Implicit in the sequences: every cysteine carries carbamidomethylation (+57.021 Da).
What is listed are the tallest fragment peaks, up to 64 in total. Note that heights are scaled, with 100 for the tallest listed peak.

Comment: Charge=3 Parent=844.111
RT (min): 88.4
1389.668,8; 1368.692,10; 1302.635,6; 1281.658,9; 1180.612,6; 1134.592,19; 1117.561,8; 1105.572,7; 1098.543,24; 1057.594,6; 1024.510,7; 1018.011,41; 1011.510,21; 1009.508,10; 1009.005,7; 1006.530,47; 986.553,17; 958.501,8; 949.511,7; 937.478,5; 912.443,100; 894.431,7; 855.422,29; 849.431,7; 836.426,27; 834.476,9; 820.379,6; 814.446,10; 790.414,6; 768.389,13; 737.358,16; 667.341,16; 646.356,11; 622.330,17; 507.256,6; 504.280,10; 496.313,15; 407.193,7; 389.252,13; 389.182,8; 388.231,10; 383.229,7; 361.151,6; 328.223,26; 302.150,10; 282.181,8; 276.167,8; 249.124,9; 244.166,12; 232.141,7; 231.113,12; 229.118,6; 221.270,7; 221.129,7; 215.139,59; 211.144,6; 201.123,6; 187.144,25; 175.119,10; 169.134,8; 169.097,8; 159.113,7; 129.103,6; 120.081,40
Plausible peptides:
#1 TLLPAPPSGPPISGFSVGSTYDITR (99%)
Modifications: none
Elemental formula: C115H180N28O36
Calculated mass: 2529.3115 Da
Intensity explained: 59%
Bonds covered: 16 of 24
Source protein: Protein PRRC1 (PRRC1, Q96M27)
Location: 119-143
Organism: Homo sapiens
Order not shown by the fragments: T1-L2, P4-A5, P6-G9, P10-I12, G14-F15
Assigned peaks: 912.443: y8; 215.139: b2; 1018.011: y20^2; 120.081: imm F; 855.422: y7; 328.223: b3; 187.144: a2; 1098.543: y10; 1011.510: y9; 667.341: y5; 496.313: b5; 389.252: y3; 768.389: y6; 175.119: y1; 1009.508: y20-H2O^2 13C; 504.280: y4; 834.476: b9; 276.167: y2; 282.181: LPA internal; 169.097: PA internal; 1389.668: y13; 894.431: y8-H2O; 1009.005: y20-H2O^2; 1302.635: y12; 201.123: IS internal; 229.118: DI internal; 211.144: LP internal; 507.256: PAPPSG internal

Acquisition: Sample organism: Homo sapiens. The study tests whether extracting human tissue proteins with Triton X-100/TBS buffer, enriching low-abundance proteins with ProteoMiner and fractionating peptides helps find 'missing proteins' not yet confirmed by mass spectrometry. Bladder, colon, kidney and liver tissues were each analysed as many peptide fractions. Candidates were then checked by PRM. Recorded for this sample: material: bladder tissue; method: LC-MS/MS, Q Exactive HF. Fragmentation used: HCD.